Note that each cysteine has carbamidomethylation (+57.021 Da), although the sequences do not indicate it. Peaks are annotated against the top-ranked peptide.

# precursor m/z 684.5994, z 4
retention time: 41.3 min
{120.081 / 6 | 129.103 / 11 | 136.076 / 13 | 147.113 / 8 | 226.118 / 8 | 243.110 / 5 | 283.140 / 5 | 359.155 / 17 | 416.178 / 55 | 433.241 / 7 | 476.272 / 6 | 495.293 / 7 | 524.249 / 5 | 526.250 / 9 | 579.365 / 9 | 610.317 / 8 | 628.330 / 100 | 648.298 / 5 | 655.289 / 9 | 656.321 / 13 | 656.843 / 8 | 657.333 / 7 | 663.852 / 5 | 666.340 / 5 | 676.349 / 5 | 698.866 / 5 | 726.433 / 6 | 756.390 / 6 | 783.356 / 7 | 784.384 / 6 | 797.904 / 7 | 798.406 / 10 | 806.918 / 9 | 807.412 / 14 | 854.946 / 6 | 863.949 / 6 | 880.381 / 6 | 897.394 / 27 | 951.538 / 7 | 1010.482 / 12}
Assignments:
  120.081 F immonium
  129.103 y1-H2O
  136.076 Y immonium
  147.113 y1
  476.272 b8++
  526.250 y4
  579.365 b5
  655.289 y5
  698.866 b12++
  726.433 b6
  756.390 b13++
  783.356 y6
  797.904 b14-H2O++
  798.406 b14-NH3++
  806.918 b14++
  854.946 b15-NH3++
  880.381 y7-NH3
  897.394 y7
  951.538 b8
  1010.482 y8
Candidate peptides: {"KSHLIFPQPNYADTLINQESYEK": "firm, 99%"}
PTMs: none
Molecular formula: C124H187N31O39
Precursor error: +3.0 ppm
Explained intensity: 38%
Bond coverage: 12 of 22
Neutral mass: 2734.368 Da
Order not shown by the fragments: K1-I5, P7-Q8, P9-A12, S20-E22

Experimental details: Ions fragmented via HCD. Origin: chemical peptide synthesis.